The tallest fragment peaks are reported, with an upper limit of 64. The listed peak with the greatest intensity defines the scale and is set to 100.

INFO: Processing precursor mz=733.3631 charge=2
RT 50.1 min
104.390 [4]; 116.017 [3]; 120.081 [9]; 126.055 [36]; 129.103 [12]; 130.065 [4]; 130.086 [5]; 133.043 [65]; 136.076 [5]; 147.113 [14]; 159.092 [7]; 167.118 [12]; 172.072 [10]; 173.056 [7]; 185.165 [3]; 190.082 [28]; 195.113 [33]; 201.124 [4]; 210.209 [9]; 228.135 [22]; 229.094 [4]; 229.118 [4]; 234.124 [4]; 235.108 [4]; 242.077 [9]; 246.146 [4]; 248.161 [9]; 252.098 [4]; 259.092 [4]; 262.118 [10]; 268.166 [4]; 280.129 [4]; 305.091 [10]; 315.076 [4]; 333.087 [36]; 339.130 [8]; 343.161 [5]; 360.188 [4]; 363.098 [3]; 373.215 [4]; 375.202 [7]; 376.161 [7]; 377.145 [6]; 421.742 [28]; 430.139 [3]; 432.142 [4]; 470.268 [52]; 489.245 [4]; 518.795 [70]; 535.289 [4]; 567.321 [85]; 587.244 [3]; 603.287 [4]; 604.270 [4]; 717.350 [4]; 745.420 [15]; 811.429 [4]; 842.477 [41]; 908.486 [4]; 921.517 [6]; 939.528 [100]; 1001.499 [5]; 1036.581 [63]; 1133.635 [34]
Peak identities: y1-H2O at 129.103, y1-NH3 at 130.086, imm C(cam) at 133.043, y1 at 147.113, imm W at 159.092, int(PP-CO) at 167.118, b2 at 173.056, int(PP) at 195.113, y2 at 248.161, a3 at 305.091, b3-H2O at 315.076, b3 at 333.087, y6^2 at 373.215, y7^2 at 421.742, b4 at 430.139, y8^2 at 470.268, y9^2 at 518.795, y4 at 535.289, y10^2 at 567.321, y6 at 745.420, y7 at 842.477, y8-H2O at 921.517, y8 at 939.528, y9 at 1036.581, y10 at 1133.635
Candidates:
- DGC[Carbamidomethyl]PPPPPLTWTK, probability 0.99
Modifications: carbamidomethylation on C3 | Molecular formula: C67H100N16O19S | Explained intensity: 73% | Backbone bonds with an ion: 9 of 12 | From protein: Hemicentin-1-like (LOC116304112, A0A6P8IRY4) | Residues: 330-342 | Residues the ladder does not order: D1-G2, P8-L9, T10-W11

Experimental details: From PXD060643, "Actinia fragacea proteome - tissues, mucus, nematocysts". The biological source of the sample is Actinia fragacea. The sample: extract: SDT buffer protein extract, trypsin digest. enzyme=trypsin. Instrument: Q Exactive HF (fragmentation by HCD).